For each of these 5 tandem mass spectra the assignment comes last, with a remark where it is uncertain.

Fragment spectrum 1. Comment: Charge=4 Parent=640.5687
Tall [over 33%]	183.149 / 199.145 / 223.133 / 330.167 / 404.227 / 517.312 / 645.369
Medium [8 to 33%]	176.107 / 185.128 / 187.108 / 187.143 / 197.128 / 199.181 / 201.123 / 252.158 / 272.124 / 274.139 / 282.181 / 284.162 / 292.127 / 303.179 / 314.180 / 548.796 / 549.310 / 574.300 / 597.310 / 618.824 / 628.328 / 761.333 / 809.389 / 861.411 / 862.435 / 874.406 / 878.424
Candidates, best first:
1) SK(+58.01)AEAESLYQSKYEELQITAGR (prob. 40%)
2) none of these (prob. 60%)
Neutral mass: 2558.246 Da
Peaks accounted for:
- 272.124: internal AEA
- 274.139: b2
- 303.179: y3
- 314.180: y6-18^2+
- 330.167: internal ESL
- 404.227: y4
- 517.312: y5
- 645.369: y6
- 761.333: b7

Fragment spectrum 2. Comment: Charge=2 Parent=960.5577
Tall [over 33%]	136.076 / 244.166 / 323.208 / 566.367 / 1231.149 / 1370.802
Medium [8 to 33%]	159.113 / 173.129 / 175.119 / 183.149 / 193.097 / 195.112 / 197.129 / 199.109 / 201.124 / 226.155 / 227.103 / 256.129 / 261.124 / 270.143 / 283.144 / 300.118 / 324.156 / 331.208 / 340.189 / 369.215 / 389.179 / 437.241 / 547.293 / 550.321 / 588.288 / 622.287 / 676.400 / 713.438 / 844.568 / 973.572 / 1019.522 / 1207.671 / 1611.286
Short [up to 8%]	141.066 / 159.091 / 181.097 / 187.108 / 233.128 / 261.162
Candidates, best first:
1) PPELLGGPSVFIFPPKPK (prob. 90%)
Share of listed intensity explained: 45%
Neutral mass: 1919.101 Da
Peaks accounted for:
- 195.112: b2
- 226.155: y2-18
- 244.166: y2
- 323.208: internal PPK
- 324.156: b3
- 340.189: internal PEL
- 437.241: b4
- 550.321: b5
- 566.367: y5
- 713.438: y6
- 973.572: y8
- 1207.671: b12
- 1370.802: y13

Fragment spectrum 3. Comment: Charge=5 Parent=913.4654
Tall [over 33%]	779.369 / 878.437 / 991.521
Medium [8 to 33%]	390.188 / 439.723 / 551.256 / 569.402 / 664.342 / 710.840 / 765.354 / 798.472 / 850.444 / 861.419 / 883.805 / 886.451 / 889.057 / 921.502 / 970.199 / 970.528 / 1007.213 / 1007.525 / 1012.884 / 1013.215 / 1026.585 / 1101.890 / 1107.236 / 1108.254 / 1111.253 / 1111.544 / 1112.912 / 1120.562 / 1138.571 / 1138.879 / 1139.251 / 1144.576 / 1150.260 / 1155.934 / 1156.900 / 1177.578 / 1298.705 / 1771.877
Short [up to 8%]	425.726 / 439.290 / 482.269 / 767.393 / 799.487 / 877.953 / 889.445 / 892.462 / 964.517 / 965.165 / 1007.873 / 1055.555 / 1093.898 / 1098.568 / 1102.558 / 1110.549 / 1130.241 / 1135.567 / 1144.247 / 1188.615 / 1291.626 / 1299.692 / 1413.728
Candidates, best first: unidentified
Neutral mass: 4562.291 Da

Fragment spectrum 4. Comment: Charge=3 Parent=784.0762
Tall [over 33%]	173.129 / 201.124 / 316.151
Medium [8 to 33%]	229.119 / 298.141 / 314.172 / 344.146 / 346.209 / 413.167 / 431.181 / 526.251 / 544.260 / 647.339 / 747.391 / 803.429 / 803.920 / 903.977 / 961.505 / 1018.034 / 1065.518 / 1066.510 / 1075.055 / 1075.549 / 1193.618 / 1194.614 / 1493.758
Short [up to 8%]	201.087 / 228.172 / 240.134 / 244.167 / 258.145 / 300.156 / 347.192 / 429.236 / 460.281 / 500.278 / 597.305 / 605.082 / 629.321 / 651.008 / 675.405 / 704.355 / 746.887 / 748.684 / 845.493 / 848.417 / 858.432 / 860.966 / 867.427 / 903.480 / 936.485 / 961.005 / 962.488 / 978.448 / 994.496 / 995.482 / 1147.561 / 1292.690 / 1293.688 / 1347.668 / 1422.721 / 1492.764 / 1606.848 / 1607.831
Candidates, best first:
1) SLDLDSIIAEVKAQYEDIAQ(+0.98)K (prob. 95%)
Share of listed intensity explained: 76%
Protein: Keratin, type II cytoskeletal 1 (KRT1, P04264)
Position in protein: 344-364
Neutral mass: 2349.207 Da
Peaks accounted for:
- 173.129: a2
- 201.087: internal AE
- 201.124: b2
- 228.172: internal VK
- 229.119: internal LD
- 258.145: y2-18
- 298.141: b3-18
- 300.156: internal AEV
- 314.172: internal IAE
- 316.151: b3
- 344.146: internal DLD
- 347.192: y3
- 429.236: b4
- 431.181: internal DLDS
- 460.281: y4
- 526.251: b5-18
- 544.260: b5
- 647.339: y11^2+
- 704.355: y6
- 747.391: y13^2+
- 803.920: y14^2+
- 903.977: y16^2+
- 961.505: y17^2+
- 978.448: y8-17
- 995.482: y8
- 1018.034: y18^2+
- 1066.510: y9
- 1075.549: y19^2+
- 1194.614: y10
- 1293.688: y11
- 1422.721: y12
- 1493.758: y13
- 1606.848: y14

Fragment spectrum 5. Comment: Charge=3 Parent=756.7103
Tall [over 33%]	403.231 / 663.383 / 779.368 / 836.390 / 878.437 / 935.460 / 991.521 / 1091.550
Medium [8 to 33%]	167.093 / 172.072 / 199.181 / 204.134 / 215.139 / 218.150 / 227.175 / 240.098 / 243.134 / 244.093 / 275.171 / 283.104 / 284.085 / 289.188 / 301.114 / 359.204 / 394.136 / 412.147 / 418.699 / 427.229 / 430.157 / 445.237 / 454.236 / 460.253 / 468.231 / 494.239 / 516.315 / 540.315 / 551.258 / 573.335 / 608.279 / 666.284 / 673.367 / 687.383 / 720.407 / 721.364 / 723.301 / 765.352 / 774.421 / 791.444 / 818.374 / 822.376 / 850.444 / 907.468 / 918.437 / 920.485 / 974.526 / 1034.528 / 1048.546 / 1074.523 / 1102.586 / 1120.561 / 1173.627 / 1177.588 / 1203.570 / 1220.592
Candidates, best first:
1) (+57.02)-LGEHNIDVLEGNEQFINAAK (prob. 30%)
2) LGEH(+57.02)NIDVLEGNEQFINAAK (prob. 30%)
3) LGE(+57.02)HNIDVLEGNEQFINAAK (prob. 10%)
4) none of these (prob. 30%)
Neutral mass: 2267.109 Da
Peaks accounted for for the leading candidate:
- 172.072: internal GN
- 215.139: internal LE-28
- 218.150: y2
- 243.134: internal LE
- 244.093: internal NE
- 283.104: internal EGN-18
- 289.188: y3
- 301.114: internal EGN
- 403.231: y4
- 418.699: b7^2+
- 430.157: internal EGNE
- 468.231: b8^2+
- 494.239: b4
- 516.315: y5
- 608.279: b5
- 663.383: y6
- 721.364: b6
- 774.421: y7-17
- 791.444: y7
- 818.374: b7-18
- 836.390: b7
- 907.468: a8
- 918.437: b8-17
- 920.485: y8
- 935.460: b8
- 1034.528: y9
- 1048.546: b9
- 1074.523: y10-17
- 1091.550: y10
- 1177.588: b10
- 1203.570: y11-17
- 1220.592: y11

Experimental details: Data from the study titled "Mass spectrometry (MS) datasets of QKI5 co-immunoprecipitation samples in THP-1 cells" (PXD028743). The specimen is from Homo sapiens. Conditions of this sample: strain: THP-1; material: nuclear lysate; treatment: anti-QKI5 immunoprecipitation. The proteins had been digested by trypsin. Fragmentation: HCD; instrument: Q Exactive.